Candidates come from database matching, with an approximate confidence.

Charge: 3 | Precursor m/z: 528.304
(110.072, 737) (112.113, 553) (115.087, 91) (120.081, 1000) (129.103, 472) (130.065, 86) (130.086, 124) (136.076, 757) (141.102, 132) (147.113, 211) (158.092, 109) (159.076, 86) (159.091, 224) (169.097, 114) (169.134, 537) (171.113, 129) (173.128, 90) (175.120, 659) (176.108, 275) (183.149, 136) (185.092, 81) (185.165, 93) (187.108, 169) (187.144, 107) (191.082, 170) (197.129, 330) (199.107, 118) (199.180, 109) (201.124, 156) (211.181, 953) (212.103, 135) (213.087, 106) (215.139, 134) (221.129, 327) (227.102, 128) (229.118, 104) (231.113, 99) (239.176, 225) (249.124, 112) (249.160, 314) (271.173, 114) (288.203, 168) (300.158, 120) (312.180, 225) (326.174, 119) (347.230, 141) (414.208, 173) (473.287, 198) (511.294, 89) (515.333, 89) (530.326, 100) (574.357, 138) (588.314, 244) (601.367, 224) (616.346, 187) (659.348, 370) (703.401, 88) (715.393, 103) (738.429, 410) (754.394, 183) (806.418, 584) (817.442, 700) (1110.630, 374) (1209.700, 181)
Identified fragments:
y1 +R	175.120
y2 +L	288.203
y4 +IE	530.326
y5 +A	601.367
y6 +H	738.429
y10	1110.630
y11 +V	1209.700
y1-NH3	158.092
a2	249.160
imm. H	110.072
imm. Y	136.076
Best candidate: YIPVGTTIHAIELR 99%
Chemical formula: C73H119N19O20 | Intensity explained: 26% | Bond coverage: 7 of 13 | Organism: Streptomyces rimosus

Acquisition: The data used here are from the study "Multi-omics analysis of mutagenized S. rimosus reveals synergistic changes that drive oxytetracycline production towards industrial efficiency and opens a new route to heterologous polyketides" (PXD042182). Source organism: Streptomyces rimosus subsp. rimosus. Proteins were cut into peptides with trypsin. The measurements were made on Q Exactive HF. Charge deconvolution was applied to those fragments whose charge was readable.